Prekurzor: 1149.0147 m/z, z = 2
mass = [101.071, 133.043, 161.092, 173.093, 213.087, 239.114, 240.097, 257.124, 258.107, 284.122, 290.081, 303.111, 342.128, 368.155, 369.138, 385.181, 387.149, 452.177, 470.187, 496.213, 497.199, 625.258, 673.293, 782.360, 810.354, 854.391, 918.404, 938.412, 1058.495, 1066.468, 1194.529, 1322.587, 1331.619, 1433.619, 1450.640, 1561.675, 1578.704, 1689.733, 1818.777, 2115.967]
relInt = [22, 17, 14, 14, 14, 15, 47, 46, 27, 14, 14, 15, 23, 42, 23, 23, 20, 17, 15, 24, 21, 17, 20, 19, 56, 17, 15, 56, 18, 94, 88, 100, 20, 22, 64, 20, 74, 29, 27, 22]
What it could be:
#1 AAC(cam)EQLHQQQQQQQEETAAA 99%
PTMs: carbamidomethylation on C3; Calculated monoisotopic mass: 2296.0138 Da; Precursor mass error: +0.4 ppm; Matched intensity: 78%; Backbone bonds with an ion: 11 of 19; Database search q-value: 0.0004; Observed mass: 2296.015 Da; Termini: one end was not made by the enzyme
Annotated peaks: 1322.587: b11, 1066.468: b9, 1194.529: b10, 1578.704: b13, 1450.640: b12, 938.412: b8, 810.354: b7, 240.097: internal-EQ-H2O, 257.124: internal-QQ, 1689.733: b14-NH3, 258.107: internal-EQ, 1818.777: b15-NH3, 369.138: internal-QEE-H2O, 385.181: internal-QQQ, 101.071: imm(Q), 1433.619: b12-NH3, 673.293: b6, 387.149: internal-QEE, 1561.675: b13-NH3, 782.360: a7, 133.043: imm(C(cam)), 918.404: b15²⁺, 303.111: b3, 161.092: y2, 290.081: internal-C(cam)E, 173.093: internal-TA

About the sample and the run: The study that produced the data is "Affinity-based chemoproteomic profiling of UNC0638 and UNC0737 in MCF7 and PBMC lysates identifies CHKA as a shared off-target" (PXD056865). The specimen is from Homo sapiens. Sample conditions: strain: peripheral blood mononuclear cells; material: whole cell lysate; extract: affinity pull-down on immobilised UNC0965 (biotinylated UNC0638). Digestion: trypsin. Note that the instrument was Q Exactive. Fragment m/z values are singly charged equivalents where a charge could be assigned, and as recorded otherwise.